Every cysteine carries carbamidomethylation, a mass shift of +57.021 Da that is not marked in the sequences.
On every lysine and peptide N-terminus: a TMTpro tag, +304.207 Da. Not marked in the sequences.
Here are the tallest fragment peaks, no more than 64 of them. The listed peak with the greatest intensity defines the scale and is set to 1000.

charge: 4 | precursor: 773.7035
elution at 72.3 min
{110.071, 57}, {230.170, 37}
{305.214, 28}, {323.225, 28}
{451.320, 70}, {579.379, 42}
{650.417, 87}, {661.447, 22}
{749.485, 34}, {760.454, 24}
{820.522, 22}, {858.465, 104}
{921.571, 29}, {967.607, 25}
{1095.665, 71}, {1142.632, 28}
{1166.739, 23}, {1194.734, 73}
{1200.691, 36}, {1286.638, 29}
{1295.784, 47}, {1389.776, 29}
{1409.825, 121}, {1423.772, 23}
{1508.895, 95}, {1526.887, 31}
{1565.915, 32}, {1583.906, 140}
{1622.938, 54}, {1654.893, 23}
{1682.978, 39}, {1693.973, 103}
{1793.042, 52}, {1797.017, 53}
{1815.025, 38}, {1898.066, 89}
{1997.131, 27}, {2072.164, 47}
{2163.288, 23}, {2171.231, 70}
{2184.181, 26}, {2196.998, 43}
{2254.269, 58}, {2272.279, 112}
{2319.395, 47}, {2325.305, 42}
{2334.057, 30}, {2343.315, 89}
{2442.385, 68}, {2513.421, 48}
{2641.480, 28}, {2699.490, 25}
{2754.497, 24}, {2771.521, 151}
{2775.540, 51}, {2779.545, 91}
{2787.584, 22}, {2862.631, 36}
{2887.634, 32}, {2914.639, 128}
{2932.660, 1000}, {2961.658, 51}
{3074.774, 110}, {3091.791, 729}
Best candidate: no confident match
Measured neutral mass: 3090.785 Da

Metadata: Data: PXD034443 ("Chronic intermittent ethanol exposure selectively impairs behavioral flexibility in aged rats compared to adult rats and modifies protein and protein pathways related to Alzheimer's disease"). Organism: Rattus norvegicus. Proteins were cut into peptides with trypsin. Which instrument? Q Exactive HF.